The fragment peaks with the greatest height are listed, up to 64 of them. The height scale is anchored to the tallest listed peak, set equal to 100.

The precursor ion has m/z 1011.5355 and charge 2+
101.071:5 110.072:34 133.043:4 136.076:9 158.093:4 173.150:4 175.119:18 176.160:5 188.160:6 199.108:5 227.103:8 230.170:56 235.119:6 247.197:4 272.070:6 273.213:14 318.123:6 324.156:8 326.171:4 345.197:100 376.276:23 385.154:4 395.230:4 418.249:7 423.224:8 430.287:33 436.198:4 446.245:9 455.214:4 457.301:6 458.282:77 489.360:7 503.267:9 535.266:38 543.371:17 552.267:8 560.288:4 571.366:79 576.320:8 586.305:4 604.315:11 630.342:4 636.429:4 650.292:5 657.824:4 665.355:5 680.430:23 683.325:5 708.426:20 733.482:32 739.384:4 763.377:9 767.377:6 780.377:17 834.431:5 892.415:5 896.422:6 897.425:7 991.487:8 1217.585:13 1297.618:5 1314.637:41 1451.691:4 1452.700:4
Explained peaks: y1 (175.119), y3 (436.198), y4 (535.266), y5 (650.292), y6 (763.377), y7 (892.415), y8 (991.487), y10 (1217.585), y11 (1314.637), y11++ (657.824), y12 (1451.691), b1 (345.197), b2 (458.282), b3 (571.366), b4 (708.426), b9++ (630.342), y1-NH3 (158.093), y2-NH3 (318.123), y11-NH3 (1297.618), a2 (430.287), a3 (543.371), a4 (680.430), int PE-CO (199.108), int PE (227.103), int HP (235.119), int PPE (324.156), int PEV (326.171), int PPEV (423.224), int PEVE (455.214), int PPEVE (552.267), int PPEVEL (665.355), int PEVELD (683.325), imm. H (110.072), imm. C(cam) (133.043), whole tag (230.170), y12 M+1 (1452.700)
Interpretation: [+229.1629]-DILHPPEVELDVTC[+57.0215]R, very strong
Mods: a TMT 6/10/11-plex tag on the N-terminus and carbamidomethylation on C14
Matched intensity: 75%
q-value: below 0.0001
From protein: Titin (Ttn, A2ASS6)
Residues: 19690-19704
Precursor neutral mass: 2021.056 Da
Residues the ladder does not order: P6-E7, T13-C14

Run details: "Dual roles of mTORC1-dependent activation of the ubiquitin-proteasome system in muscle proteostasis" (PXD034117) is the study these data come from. This sample is of Mus musculus origin. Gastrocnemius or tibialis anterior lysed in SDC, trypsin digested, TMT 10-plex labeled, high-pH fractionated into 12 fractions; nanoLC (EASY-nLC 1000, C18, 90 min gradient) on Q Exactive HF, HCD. Conditions of this sample: material: skeletal muscle. Digestion protease: trypsin. For these measurements the instrument was Q Exactive HF.